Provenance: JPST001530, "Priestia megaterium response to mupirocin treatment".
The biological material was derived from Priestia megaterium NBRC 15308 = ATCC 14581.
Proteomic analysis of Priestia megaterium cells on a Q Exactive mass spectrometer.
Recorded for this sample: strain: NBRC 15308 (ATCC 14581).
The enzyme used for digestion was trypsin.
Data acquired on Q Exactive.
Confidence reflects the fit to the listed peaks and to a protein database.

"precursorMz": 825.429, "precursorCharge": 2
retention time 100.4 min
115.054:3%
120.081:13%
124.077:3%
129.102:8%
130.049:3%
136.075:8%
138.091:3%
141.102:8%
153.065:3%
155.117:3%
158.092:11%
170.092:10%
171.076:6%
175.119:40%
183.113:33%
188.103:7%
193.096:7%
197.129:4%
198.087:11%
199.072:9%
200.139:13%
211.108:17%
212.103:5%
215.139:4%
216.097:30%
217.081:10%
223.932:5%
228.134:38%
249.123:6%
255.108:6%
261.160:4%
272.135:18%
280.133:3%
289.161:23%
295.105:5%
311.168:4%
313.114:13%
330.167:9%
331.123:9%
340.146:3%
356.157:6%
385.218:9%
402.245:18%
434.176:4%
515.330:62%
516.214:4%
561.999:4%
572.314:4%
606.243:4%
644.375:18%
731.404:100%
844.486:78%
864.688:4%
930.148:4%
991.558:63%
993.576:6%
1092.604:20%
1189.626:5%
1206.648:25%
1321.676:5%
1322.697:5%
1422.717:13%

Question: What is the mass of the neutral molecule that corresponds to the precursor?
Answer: The neutral mass is 1648.843 Da, from (m/z − 1.00728) × 2.

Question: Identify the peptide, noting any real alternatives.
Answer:
1) INTDNTFLSELLNR, 99%

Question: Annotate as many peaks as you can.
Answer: imm F 120.081 | y1-NH3 158.092 | y1 175.119 | internal-NT-CO 188.103 | internal-NT-H2O 198.087 | internal-TD-H2O 199.072 | a2 200.139 | b2-NH3 211.108 | internal-NT 216.097 | internal-TD 217.081 | b2 228.134 | internal-TF 249.123 | internal-FL 261.160 | y2-NH3 272.135 | y2 289.161 | b3-H2O 311.168 | internal-NTD-H2O 313.114 | internal-LSE 330.167 | internal-NTD 331.123 | y3-NH3 385.218 | y3 402.245 | y4 515.330 | y5 644.375 | y6 731.404 | y7 844.486 | y8 991.558 | y9 1092.604 | y10-NH3 1189.626 | y10 1206.648 | y11 1321.676 | y12 1422.717

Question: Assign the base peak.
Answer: At m/z 731.404: y6, corresponding to the last 6 residues (SELLNR), charge 1+.

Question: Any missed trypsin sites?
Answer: None present.

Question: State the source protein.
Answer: Na+/H+ antiporter NhaC (nhaC, A0A0B6AL83), residues 293 to 306.

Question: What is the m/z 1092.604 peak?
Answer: m/z 1092.604 is assigned as y9, that is, the last 9 residues (TFLSELLNR), charge 1+.